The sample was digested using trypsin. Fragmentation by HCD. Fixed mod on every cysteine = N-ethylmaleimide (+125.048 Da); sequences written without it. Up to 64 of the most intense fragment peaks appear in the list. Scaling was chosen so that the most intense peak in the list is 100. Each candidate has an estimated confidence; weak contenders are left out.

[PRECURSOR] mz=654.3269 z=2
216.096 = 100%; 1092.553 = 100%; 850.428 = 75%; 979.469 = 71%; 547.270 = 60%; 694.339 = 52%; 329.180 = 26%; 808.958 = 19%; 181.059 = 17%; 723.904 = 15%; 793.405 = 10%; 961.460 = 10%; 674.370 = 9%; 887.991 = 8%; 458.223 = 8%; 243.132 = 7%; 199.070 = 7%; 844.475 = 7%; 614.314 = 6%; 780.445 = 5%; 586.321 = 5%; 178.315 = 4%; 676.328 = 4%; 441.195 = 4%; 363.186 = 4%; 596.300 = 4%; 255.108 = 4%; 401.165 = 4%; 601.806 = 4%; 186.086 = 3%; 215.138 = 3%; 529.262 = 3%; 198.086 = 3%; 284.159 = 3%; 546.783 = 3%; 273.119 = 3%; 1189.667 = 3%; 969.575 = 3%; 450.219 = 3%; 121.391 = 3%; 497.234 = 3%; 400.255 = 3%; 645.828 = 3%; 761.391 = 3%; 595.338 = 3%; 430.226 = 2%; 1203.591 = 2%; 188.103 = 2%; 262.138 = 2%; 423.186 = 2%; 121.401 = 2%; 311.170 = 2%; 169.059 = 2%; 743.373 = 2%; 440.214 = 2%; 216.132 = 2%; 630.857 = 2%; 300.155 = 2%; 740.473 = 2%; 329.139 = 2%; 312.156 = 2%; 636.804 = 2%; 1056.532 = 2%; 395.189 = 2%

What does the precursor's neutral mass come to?
First m/z − 1.00728, then × 2: 1306.639 Da.

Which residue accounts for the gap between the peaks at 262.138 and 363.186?
The residue mass of threonine (T) is 101.048, which matches the gap of 101.048.

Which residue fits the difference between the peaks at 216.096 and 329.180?
A gap of 113.084 fits leucine or isoleucine (L/I), residue mass 113.084.

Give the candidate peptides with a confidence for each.
SQLEGVFPSTDK, 99%

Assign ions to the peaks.
188.103: a2
198.086: b2-H2O
199.070: b2-NH3
215.138: internal LE-CO
216.096: b2
243.132: internal LE
262.138: y2
300.155: internal LEG
311.170: b3-H2O
312.156: b3-NH3
329.180: b3
363.186: y3
401.165: internal PSTD
430.226: a4
440.214: b4-H2O
441.195: b4-NH3
450.219: y4
458.223: b4
497.234: b5-H2O
529.262: y5-H2O
546.783: y10 2+
547.270: y5
586.321: a6
596.300: b6-H2O
601.806: y11-H2O 2+
614.314: b6
676.328: y6-H2O
694.339: y6
743.373: b7-H2O
793.405: y7
850.428: y8
961.460: y9-H2O
979.469: y9
1092.553: y10
1203.591: y11-NH3
Likely also present: ANSAGIVSAGYTQALRPGVK [z=3] - b2 186.086, b3 273.119, y4 400.255, y7 740.473, y9 969.575, y11 1189.667